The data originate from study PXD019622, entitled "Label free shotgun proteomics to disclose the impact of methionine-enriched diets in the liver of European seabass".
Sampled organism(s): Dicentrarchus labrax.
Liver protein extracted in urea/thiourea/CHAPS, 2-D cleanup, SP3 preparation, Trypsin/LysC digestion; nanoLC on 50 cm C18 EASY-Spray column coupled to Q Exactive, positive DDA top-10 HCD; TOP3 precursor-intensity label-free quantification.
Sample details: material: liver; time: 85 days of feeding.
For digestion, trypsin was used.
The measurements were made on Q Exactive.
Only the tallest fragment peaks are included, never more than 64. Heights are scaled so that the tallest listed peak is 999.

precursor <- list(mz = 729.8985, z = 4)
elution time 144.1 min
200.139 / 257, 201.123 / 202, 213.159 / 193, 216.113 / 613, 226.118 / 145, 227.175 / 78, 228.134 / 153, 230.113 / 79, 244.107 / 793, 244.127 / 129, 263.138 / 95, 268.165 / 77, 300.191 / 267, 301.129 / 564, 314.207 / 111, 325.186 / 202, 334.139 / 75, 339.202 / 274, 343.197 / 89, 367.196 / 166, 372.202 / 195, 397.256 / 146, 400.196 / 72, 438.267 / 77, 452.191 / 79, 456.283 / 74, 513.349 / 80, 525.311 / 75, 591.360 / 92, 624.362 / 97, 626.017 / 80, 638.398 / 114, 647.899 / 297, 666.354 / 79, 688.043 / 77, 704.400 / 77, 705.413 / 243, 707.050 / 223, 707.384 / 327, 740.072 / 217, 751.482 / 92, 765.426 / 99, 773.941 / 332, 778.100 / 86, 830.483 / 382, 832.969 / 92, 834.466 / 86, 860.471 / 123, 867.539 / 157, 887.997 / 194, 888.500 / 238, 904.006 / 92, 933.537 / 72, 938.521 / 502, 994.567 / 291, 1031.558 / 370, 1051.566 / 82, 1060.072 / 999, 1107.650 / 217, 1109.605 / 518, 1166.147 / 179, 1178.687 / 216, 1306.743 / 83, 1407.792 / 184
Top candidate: GWGVSVIVGWTDLHDISARPLQLIAGR, confident
Mods: none
Calculated mass: 2915.5770 Da
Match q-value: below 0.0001
Explained peaks:
1060.07  y19(2+)
244.11  b2
216.11  a2
301.13  b3
1109.61  y20(2+)
938.52  y17(2+)
830.48  y15(2+)
1031.56  y18(2+)
773.94  y14(2+)
707.38  y19(3+) 13C
647.90  y12(2+)
339.20  internal PLQ
300.19  internal SVI
705.41  y13(2+)
888.50  y16(2+) 13C
707.05  y19(3+)
740.07  y20(3+)
201.12  internal IS
372.20  a4
888.00  y16(2+)
213.16  internal VI
1166.15  y21(2+)
867.54  y8
226.12  internal GVS-18
244.13  internal GVS
765.43  y14-17(2+)
591.36  y11(2+)
343.20  internal GVSV
1051.57  y19-17(2+)
626.02  y17(3+)
227.18  internal LI
688.04  y18(3+)
400.20  b4